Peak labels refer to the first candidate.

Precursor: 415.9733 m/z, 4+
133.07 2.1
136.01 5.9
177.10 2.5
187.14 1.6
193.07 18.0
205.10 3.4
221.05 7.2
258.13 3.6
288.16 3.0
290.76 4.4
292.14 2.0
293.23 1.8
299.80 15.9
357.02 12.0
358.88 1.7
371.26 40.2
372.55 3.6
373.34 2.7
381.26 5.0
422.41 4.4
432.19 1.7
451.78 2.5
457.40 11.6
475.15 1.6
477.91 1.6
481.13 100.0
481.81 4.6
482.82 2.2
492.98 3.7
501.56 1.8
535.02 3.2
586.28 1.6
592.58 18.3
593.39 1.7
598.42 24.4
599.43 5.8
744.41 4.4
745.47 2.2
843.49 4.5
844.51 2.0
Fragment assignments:
136.01 immonium Y
193.07 a2
221.05 b2
292.14 b3
299.80 y5(2+)
357.02 y10(3+)
457.40 y12(3+)
481.13 y13(3+)
535.02 y10(2+)
592.58 y11(2+)
598.42 y5
599.43 y5 iso1
Peptide: GYAWDGKSVVPEKPK [almost certain]
Molecular formula: C77H117N19O22 | Monoisotopic mass: 1659.8621 Da | Mass error: +1.2 ppm | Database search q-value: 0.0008 | From protein: Gamma-aminobutyric acid receptor subunit alpha-1 (Gabra1, P62812) | Position in protein: 340-354 | Measured neutral mass: 1659.864 Da | Order not fixed by the main ion series: G1-Y2, G6-V10, P11-K15

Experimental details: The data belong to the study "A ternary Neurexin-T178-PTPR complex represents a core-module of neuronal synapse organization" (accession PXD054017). Species in the dataset: Mus musculus and Rattus norvegicus. The sample: material: brain membrane fraction; treatment: affinity purification with anti-GBRA1; method: Orbitrap Elite, CID top10. Peptides were produced with trypsin as the protease. Expect fragment mass errors of up to 0.5 m/z.